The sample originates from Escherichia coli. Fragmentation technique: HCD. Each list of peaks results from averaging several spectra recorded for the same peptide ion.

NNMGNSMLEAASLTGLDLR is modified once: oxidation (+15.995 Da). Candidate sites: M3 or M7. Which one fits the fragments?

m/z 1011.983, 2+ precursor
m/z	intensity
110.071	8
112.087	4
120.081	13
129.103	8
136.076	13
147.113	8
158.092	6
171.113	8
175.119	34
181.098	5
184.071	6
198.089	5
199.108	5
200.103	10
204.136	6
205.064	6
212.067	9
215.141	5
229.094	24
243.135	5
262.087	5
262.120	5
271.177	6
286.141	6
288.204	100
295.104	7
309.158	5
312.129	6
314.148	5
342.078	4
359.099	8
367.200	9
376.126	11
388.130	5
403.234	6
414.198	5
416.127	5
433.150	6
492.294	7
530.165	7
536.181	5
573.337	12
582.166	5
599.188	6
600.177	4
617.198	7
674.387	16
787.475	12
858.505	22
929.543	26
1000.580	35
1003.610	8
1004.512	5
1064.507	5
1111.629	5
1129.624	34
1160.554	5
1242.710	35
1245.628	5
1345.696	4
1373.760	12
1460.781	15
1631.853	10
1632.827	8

The modification sits at M3, so the peptide is NNM[Oxidation]GNSMLEAASLTGLDLR. The observation of b3 at 376.126 and b4 at 433.150 is consistent with M3 and inconsistent with M7.

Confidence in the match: 98%
Fragment ions: R-NH3 immonium 112.087 | y1-NH3 158.092 | y1 175.119 | b2-NH3 212.067 | b2 229.094 | y2-NH3 271.177 | internal GLD 286.141 | y2 288.204 | b3-CH4SO 312.129 | b3-NH3 359.099 | b3 376.126 | y3 403.234 | b4-NH3 416.127 | b4 433.150 | b5-NH3 530.165 | y5 573.337 | b6-NH3 617.198 | y6 674.387 | y7 787.475